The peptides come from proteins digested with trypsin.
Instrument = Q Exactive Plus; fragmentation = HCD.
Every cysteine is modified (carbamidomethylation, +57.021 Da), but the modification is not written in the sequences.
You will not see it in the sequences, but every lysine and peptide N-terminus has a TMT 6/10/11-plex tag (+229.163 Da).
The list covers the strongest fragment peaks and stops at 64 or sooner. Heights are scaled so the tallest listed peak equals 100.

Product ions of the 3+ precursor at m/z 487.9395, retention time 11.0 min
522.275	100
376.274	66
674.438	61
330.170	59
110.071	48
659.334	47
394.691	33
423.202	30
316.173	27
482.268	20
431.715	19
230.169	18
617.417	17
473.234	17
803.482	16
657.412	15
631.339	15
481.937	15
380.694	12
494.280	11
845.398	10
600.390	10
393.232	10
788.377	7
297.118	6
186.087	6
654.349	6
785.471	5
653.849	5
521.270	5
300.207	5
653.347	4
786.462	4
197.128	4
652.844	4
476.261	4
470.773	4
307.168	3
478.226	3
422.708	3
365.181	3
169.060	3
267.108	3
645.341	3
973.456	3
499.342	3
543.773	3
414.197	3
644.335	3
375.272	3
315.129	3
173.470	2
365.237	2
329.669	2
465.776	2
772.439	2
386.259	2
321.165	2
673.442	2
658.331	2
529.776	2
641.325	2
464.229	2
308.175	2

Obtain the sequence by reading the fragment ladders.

Precursor: m/z 487.9395; charge: 3+; neutral mass: 1460.797 Da.

We read the y series from the C-terminus, starting from water plus a proton (19.018):
y1 376.274: +357.256 = K(+229.16)
y3 617.417: +241.143 = a gap, perhaps L/I + Q
y4 674.438: +57.021 = G
y5 803.482: +129.044 = E
Subtracting the last y ion from MH+: 658.32 = residues not identified by this step

Take a proton (1.007) as the start and read the b series from the N-terminus:
b1 393.232: +392.225 = Y with the terminal +229.16
b2 522.275: +129.043 = E
b3 659.334: +137.059 = H
b4 788.377: +129.043 = E
b5 845.398: +57.021 = G
b6 973.456: +128.058 = Q
Gap between the last b ion and the whole peptide (MH+, less water): 470.34 = a gap, perhaps K(+229.16) + L/I

Across the two ladders, b 973.456 to the complement of y 376.274: 113.08 = L/I

Sequence matched: YEHEGQLK (theoretical mass 1460.803 Da). Caveat: nothing in these steps tells L from I.

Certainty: 99%
Interpreted peaks:
110.071	immonium H
186.087	internal-GQ
230.169	tag ion
267.108	internal-EH
297.118	internal-EGQ-H2O
315.129	internal-EGQ
321.165	b3-H2O++
330.170	b3++
365.237	a1+
376.274	y1+
393.232	b1+
394.691	b4++
414.197	b5-H2O++
423.202	b5++
470.773	y6++
478.226	b6-H2O++
481.937	precursor-H2O+++
482.268	precursor-NH3+++
494.280	a2+
522.275	b2+
543.773	b7++
600.390	y3-NH3+
617.417	y3+
631.339	a3+
641.325	b3-H2O+
657.412	y4-NH3+
659.334	b3+
674.438	y4+
785.471	y5-H2O+
788.377	b4+
803.482	y5+
845.398	b5+
973.456	b6+